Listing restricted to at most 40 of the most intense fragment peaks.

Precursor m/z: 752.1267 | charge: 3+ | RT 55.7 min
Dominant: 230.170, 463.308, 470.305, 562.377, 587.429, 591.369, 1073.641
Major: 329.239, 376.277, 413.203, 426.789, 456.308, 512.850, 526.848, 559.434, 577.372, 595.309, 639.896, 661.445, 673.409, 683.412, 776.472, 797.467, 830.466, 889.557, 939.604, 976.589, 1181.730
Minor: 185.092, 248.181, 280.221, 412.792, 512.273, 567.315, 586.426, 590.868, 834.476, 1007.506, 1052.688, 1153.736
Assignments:
376.277  y1 +K[+229.1629]
463.308  y2 +S
562.377  y3 +V
661.445  y4 +V
776.472  y5 +D
889.557  y6 +L
976.589  y7 +S
1073.641  y8 +P
834.476  y14^2
587.429  b1 +[+229.1629]-K[+229.1629]
426.789  b4^2 +PPA
939.604  b5 +S
470.305  b5^2
1052.688  b6 +L
526.848  b6^2
1181.730  b7 +E
591.369  b7^2
639.896  b8^2 +P
683.412  b9^2 +S
797.467  b11^2 +LD
559.434  a1
1153.736  a7
185.092  int PS
413.203  int PSLD
512.273  int PSLDV
595.309  int PPASLE
230.170  whole tag
Top hit: [+229.1629]-K[+229.1629]PPASLEPSLDVVSK[+229.1629] 0.99
Observed mass: 2253.358 Da

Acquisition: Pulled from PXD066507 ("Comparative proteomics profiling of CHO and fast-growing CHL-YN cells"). Species: Cricetulus griseus. Conditions of this sample: tmt channels: CHO-K1-IgG cells, CHL-YN-IgG cells, lung tissue (triplicates); fraction: 12. Protease used: trypsin. How were the spectra acquired? On Orbitrap Fusion Lumos, using HCD.